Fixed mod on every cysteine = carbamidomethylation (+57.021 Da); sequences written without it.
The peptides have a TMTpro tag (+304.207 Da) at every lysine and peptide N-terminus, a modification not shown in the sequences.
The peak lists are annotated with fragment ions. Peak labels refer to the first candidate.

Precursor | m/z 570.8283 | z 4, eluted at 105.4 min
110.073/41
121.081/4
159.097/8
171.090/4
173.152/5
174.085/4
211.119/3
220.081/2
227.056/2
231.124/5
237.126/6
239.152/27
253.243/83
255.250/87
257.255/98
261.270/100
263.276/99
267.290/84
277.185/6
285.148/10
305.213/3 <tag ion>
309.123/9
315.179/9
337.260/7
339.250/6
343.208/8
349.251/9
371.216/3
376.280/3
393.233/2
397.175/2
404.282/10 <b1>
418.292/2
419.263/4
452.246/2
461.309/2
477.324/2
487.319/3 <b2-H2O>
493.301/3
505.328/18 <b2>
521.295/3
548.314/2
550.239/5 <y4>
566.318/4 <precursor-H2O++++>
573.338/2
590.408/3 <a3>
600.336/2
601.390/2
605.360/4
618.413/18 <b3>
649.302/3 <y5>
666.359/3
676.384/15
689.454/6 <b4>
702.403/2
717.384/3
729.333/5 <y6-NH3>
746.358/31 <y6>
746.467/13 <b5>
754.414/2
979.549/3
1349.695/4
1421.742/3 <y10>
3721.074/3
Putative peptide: VTIAGLAGKDPVQCSR
Estimated probability: 90%
Modified residues: only the fixed ones | Mass error: -3.3 ppm | Matched intensity: 14% | Order taken from the database: A7-D10, Q13-R16

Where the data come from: Organism of origin: Cricetulus griseus. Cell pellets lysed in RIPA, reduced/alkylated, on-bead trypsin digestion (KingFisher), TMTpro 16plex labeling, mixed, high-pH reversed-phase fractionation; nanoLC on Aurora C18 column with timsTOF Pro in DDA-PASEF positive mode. Sample details: run type: fraction series; strain: CHO-K1 GS; material: cells; extract: tryptic peptides, high pH reversed-phase fraction; fraction: fraction 4. Enzyme: trypsin. Data were collected on timsTOF Pro.